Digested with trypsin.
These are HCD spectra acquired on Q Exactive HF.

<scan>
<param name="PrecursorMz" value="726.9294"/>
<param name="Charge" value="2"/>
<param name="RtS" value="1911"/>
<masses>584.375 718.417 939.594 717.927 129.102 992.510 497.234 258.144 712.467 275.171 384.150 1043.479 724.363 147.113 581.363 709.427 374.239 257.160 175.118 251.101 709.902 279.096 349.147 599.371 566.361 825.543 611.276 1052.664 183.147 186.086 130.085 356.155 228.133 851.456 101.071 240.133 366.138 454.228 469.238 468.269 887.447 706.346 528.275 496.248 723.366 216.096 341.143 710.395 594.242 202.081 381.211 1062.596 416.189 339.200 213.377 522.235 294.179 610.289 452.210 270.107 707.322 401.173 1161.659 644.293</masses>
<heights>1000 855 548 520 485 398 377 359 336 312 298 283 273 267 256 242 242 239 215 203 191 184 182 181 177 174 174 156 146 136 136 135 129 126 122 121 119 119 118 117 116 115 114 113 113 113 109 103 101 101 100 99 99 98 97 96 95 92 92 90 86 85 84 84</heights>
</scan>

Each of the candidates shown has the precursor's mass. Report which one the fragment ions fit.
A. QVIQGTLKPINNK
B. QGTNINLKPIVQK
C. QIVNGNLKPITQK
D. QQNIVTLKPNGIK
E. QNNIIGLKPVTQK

Option B.

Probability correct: 99%
Matched peaks: 147.113 -> y1, 275.171 -> y2, 374.239 -> y3, 584.375 -> y5, 712.467 -> y6, 825.543 -> y7, 939.594 -> y8, 1052.664 -> y9, 186.086 -> b2, 401.173 -> b4, 129.102 -> y1-H2O, 130.085 -> y1-NH3, 257.160 -> y2-H2O, 258.144 -> y2-NH3, 270.107 -> b3-NH3, 384.150 -> b4-NH3, 496.248 -> b5-H2O, 497.234 -> b5-NH3, 610.289 -> b6-H2O, 611.276 -> b6-NH3, 723.366 -> b7-H2O, 724.363 -> b7-NH3, 851.456 -> b8-H2O, 1062.596 -> b10-NH3, 1161.659 -> b11-NH3, 101.071 -> a1, 717.927 -> prec-H2O^2+, 718.417 -> prec-NH3^2+, 216.096 -> internal TN, 228.133 -> internal NI